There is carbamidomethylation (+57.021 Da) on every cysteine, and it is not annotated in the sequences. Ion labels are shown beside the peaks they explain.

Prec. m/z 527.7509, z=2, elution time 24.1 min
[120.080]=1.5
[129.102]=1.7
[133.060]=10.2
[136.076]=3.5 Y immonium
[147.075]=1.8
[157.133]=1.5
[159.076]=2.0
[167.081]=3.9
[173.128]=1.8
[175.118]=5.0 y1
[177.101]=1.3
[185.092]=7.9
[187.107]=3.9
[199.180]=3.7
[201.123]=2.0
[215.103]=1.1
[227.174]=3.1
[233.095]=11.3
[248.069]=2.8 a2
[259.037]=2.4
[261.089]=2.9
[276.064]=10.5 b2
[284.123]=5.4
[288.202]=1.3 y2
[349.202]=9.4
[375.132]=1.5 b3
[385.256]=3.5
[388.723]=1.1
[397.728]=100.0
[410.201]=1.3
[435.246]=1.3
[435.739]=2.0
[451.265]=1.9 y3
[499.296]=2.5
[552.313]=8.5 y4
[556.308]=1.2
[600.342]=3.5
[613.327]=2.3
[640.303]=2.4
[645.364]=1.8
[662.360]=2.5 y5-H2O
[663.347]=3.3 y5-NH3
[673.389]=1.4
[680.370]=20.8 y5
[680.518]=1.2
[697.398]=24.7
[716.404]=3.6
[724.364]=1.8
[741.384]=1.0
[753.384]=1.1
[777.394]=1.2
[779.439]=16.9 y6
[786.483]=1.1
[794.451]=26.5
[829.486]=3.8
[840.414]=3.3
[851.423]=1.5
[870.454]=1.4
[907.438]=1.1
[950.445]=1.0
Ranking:
1. DCVQTYIR: confident, 99%
Formula: C44H71N13O15S | Calculated mass: 1053.4913 Da | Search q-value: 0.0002 | Organism: Homo sapiens | Residues the ladder does not order: D1-C2

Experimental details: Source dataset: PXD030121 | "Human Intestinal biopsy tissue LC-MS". Species sampled: Homo sapiens. Experimental condition: material: colon biopsy tissue; clinical group: severe ulcerative colitis; treatment: none (no infliximab history). Proteolysis was carried out with trypsin. Instrument: Orbitrap Exploris 480; fragmentation: HCD.